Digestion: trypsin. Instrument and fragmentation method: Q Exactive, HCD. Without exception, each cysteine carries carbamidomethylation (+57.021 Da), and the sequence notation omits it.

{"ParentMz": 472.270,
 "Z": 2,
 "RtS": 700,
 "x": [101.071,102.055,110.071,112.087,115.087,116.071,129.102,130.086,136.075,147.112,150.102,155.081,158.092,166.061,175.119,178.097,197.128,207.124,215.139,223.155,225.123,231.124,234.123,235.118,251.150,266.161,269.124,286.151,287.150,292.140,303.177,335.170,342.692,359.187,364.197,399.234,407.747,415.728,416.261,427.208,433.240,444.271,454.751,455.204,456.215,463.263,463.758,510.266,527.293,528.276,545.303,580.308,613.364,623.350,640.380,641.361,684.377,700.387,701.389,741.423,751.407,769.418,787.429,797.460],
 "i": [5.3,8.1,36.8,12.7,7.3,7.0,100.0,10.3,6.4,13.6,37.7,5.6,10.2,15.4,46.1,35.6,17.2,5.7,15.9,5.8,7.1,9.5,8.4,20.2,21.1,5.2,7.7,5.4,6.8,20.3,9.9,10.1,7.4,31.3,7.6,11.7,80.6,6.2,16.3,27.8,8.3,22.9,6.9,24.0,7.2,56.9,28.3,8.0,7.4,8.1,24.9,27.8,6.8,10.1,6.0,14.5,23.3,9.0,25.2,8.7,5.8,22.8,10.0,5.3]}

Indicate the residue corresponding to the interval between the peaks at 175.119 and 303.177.
Difference 128.058, in line with glutamine (Q) (residue mass 128.059).

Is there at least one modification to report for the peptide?
None to report.

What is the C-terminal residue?
R, arginine.

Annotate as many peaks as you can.
y6++ (407.747), precursor-H2O++ (463.263), y1 (175.119), precursor-NH3++ (463.758), y4 (545.303), y5-NH3 (684.377), b6 (769.418), y3 (416.261), a2 (215.139), b5 (641.361), Imm-R-NH3 (112.087), b3 (399.234), y1-NH3 (158.092), b5-H2O (623.350), y2 (303.177), a6 (741.423), b4 (528.276), a1 (102.055), b4-H2O (510.266), y4-H2O (527.293), y5-NH3++ (342.692), b2-H2O (225.123), a5 (613.364), b6-H2O (751.407), y2-NH3 (286.151), Imm-Q (101.071), y6-NH3 (797.460)

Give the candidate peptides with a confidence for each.
ELRELQR (fairly confident)

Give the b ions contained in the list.
b3, b4, b5 and b6.

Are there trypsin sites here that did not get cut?
Missed sites: 1, after R3.

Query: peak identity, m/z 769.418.
For m/z 769.418, the assignment is b6: the first 6 residues (ELRELQ), charge 1+.

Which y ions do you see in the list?
y1, y2, y3, y4 and y6.